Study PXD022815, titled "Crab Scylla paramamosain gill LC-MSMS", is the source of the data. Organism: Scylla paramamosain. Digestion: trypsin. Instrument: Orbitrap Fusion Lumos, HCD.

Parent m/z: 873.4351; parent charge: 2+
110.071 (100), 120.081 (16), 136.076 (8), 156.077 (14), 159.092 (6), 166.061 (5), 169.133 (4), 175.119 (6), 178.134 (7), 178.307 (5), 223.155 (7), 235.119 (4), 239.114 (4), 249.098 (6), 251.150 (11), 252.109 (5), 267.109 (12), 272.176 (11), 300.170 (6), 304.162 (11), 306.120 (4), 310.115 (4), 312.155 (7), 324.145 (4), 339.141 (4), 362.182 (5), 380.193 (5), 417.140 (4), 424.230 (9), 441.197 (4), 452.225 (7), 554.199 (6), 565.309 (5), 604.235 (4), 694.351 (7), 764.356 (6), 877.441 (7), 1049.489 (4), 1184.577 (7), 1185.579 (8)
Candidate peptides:
1. WIFLHGDIPFTDER 0.90
Chemical formula: C83H116N20O22
Precursor error: -0.9 ppm
Intensity explained: 55%
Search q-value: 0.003
Source protein: glutathione transferase (O3P69_018200, A0AAW0TIX1)
Location: 20-33
Order not shown by the fragments: W1-I2, F3-H5, G6-D7, P9-D12
Labelled peaks: 110.071 is immonium H | 120.081 is immonium F | 159.092 is immonium W | 175.119 is y1 | 223.155 is int. LH-CO | 251.150 is int. LH | 272.176 is a2 | 300.170 is b2 | 304.162 is y2 | 310.115 is int. HGD | 764.356 is y6 | 877.441 is y7 | 1049.489 is y9